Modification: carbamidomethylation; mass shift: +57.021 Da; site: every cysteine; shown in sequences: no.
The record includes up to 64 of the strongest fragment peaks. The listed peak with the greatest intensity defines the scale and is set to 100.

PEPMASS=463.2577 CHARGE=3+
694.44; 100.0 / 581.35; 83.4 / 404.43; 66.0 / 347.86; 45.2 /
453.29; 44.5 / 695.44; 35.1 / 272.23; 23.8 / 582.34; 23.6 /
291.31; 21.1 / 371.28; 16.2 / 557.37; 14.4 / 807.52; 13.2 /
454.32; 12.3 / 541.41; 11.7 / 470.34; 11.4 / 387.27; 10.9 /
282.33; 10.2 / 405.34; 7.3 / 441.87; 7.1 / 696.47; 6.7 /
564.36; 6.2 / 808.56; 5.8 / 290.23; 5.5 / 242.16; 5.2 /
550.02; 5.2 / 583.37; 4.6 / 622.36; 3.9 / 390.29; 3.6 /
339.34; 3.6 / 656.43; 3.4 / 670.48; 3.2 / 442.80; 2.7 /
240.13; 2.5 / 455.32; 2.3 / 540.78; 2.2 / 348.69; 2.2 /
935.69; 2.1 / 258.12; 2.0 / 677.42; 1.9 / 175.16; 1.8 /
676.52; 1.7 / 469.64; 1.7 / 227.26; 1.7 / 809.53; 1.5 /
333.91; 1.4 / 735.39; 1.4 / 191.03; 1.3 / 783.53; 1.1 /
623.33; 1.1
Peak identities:
175.16  y1 +R
272.23  y2 +P
387.27  y3 +D
581.35  y5 +PP
291.31  y5(2+)
807.52  b8
404.43  b8(2+)
564.36  y5-NH3
550.02  b11-H2O(2+)
347.86  y6(2+) or b7(2+)
694.44  y6 or b7
582.34  y5 iso1
808.56  b8 iso1
Leading candidate: VPEPISALPPDPR - 99%
PTMs: none | Theoretical neutral mass: 1386.7507 Da | Protein: Rho GTPase-activating protein 23 (Arhgap23, Q69ZH9) | Location: 208-220 | Organism: Mus musculus | Stretches of unproven order: V1-L8

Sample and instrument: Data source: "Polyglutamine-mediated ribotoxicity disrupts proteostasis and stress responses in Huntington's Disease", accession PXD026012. Species listed for the study: Homo sapiens and Mus musculus. The study asks how polyglutamine-expanded huntingtin disrupts translation, leading to ribosome pausing, collisions and eIF5A depletion in Huntington's disease models. Proteomics was done on isolated polysomes, including RNase-digested polysomes, and on detergent-resistant aggregate fractions from HD mouse brain and cultured cells. The sample: method: CID, ion trap MS/MS peak list (MaxQuant). Protein cleavage by trypsin. The fragment scans are low resolution (about ±0.5 m/z).